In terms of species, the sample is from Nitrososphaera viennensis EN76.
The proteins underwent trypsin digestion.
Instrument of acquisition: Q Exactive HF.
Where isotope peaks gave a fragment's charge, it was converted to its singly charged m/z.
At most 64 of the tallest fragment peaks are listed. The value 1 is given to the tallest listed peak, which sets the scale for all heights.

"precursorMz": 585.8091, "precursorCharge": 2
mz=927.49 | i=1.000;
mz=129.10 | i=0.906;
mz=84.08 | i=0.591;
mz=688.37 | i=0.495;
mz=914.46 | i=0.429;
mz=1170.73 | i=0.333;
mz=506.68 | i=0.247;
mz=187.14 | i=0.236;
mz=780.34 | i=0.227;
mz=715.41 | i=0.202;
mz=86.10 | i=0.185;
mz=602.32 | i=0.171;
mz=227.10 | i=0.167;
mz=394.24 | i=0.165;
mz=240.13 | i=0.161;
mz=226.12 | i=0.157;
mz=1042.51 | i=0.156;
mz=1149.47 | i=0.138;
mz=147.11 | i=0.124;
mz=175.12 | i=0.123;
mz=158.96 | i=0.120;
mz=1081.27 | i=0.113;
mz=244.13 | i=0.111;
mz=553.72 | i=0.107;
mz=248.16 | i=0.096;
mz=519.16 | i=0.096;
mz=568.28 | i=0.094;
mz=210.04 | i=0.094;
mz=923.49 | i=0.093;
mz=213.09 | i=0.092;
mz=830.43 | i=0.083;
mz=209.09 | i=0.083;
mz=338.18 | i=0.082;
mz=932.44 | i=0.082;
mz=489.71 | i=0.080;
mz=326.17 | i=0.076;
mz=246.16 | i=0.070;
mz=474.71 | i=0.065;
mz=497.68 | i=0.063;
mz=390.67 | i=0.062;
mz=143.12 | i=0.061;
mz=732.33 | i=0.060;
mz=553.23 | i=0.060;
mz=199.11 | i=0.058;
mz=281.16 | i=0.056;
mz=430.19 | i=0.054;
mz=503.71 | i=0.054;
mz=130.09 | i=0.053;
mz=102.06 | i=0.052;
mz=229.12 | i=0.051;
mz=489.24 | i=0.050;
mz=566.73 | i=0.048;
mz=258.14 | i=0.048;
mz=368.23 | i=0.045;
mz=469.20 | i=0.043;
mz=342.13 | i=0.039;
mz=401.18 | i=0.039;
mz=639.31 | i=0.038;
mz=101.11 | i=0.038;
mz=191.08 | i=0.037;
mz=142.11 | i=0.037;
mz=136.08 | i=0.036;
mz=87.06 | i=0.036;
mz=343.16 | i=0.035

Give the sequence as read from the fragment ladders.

Charge 2+ and m/z 585.8091 put the neutral mass of the precursor at 1169.604 Da.

y series, read from the C-terminus, beginning at water plus a proton (19.018):
y1 175.12: +156.10 = R
y2 246.16: +71.04 = A
y4 489.24: +243.08 = a gap that could be D + Q, or E + N
y5 602.32: +113.08 = L/I
y6 715.41: +113.09 = L/I
y7 830.43: +115.02 = D
y8 927.49: +97.06 = P
y9 1042.51: +115.02 = D
From the final y ion to the whole peptide (MH+): 128.10 = K

From these steps alone: KDPDLL<243.08>AR. Each L may be isoleucine.

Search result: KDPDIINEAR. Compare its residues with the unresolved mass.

NE weighs 243.086, for the gap of 243.08.
Its calculated mass is 1169.604 Da, and the precursor gives 1169.604.

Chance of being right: 99%
Marked peaks: y1+ 175.12, y2+ 246.16, y4+ 489.24, y5+ 602.32, y6+ 715.41, y7+ 830.43, y8+ 927.49, y9+ 1042.51, b2+ 244.13, b2-H2O+ 226.12, b2-NH3+ 227.10, a1+ 101.11, PDI internal 326.17, imm K-NH3 84.08, imm L/I 86.10, imm N 87.06, imm E 102.06